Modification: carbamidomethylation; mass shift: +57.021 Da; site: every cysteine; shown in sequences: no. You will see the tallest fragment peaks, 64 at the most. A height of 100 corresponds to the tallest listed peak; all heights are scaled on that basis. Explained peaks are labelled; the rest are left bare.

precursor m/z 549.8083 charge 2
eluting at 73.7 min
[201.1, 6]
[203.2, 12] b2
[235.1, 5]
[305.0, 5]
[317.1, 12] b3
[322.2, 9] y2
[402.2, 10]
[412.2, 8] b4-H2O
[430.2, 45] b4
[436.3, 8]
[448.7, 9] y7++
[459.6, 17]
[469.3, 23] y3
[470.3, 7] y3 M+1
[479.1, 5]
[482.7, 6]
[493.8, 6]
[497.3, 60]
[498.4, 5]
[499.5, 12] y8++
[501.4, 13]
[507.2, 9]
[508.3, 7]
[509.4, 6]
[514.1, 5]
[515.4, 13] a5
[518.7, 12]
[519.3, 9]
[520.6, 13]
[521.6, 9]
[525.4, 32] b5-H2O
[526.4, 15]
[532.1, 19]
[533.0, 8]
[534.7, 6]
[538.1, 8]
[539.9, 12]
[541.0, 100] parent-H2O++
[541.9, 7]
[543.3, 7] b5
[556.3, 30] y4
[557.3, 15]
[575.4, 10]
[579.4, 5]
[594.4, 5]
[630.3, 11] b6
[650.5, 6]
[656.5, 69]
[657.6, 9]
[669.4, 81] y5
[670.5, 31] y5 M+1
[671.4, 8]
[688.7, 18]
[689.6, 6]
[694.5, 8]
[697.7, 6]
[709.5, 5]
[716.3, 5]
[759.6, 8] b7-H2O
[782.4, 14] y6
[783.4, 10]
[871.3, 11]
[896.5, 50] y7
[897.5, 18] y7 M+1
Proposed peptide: TTNLLSFFR (99%)
Molecular formula: C51H79N13O14
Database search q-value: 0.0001

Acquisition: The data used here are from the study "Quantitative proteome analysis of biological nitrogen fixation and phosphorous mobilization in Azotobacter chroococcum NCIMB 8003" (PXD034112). Experimental condition: organism: Azotobacter chroococcum; strain: NCIMB 8003; material: cells. Digest: trypsin. Instrument and fragmentation method: Orbitrap Fusion, CID. Fragment tolerance: 0.5 m/z.